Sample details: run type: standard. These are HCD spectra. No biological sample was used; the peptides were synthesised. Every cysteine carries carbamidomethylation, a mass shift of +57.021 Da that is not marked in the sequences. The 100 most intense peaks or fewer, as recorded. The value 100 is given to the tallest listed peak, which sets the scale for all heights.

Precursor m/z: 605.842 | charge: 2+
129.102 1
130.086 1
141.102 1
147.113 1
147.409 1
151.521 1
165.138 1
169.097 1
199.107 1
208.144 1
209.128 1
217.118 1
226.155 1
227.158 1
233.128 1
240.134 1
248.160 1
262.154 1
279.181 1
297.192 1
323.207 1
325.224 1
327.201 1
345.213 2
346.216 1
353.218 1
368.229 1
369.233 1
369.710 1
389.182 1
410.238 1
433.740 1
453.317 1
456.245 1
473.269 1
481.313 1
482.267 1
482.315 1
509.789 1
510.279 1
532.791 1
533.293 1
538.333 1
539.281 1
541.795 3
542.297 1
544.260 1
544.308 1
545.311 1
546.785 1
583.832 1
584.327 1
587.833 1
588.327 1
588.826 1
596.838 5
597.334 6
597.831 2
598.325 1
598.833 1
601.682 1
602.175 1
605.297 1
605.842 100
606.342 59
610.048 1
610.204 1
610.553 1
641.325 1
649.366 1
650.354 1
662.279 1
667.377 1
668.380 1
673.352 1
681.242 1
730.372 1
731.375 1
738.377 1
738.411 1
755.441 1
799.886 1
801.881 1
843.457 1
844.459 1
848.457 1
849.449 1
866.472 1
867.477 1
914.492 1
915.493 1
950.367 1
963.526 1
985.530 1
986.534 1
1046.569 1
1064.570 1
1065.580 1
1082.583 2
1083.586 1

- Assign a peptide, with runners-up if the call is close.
  KPAALGEAQPTK, 0.99

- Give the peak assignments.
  [(147.11, "y1"), (248.16, "y2"), (345.21, "y3"), (473.27, "y4"), (544.31, "y5"), (673.35, "y6"), (730.37, "y7"), (843.46, "y8"), (914.49, "y9"), (985.53, "y10"), (1082.58, "y11"), (541.80, "y11^2"), (226.16, "b2"), (297.19, "b3"), (368.23, "b4"), (481.31, "b5"), (538.33, "b6"), (667.38, "b7"), (738.41, "b8"), (369.71, "b8^2"), (866.47, "b9"), (433.74, "b9^2"), (963.53, "b10"), (482.27, "b10^2"), (1064.57, "b11"), (532.79, "b11^2"), (129.10, "y1-H2O"), (130.09, "y1-NH3"), (327.20, "y3-H2O"), (456.25, "y4-NH3"), (208.14, "b2-H2O"), (209.13, "b2-NH3"), (279.18, "b3-H2O"), (649.37, "b7-H2O"), (650.35, "b7-NH3"), (848.46, "b9-H2O"), (849.45, "b9-NH3"), (1046.57, "b11-H2O"), (453.32, "a5"), (596.84, "parent-H2O^2"), (597.33, "parent-NH3^2"), (605.84, "parent^2"), (141.10, "int. PA-CO"), (169.10, "int. PA"), (199.11, "int. PT"), (240.13, "int. PAA"), (353.22, "int. PAAL"), (410.24, "int. PAALG"), (539.28, "int. PAALGE"), (227.16, "b2 13C"), (346.22, "y3 13C"), (369.23, "b4 13C"), (482.32, "b5 13C"), (533.29, "b11^2 13C"), (542.30, "y11^2 13C"), (545.31, "y5 13C"), (597.83, "parent-NH3^2 13C"), (606.34, "parent^2 13C"), (668.38, "b7 13C"), (731.38, "y7 13C"), (844.46, "y8 13C"), (867.48, "b9 13C"), (915.49, "y9 13C"), (986.53, "y10 13C"), (1065.58, "b11 13C"), (1083.59, "y11 13C")]

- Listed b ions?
  b2, b3, b4, b5, b6, b7, b8, b9, b10 and b11.

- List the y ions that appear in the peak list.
  y1, y2, y3, y4, y5, y6, y7, y8, y9, y10 and y11.

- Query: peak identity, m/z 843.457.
  Identity of m/z 843.457: y8 - the last 8 residues (LGEAQPTK), charge 1+.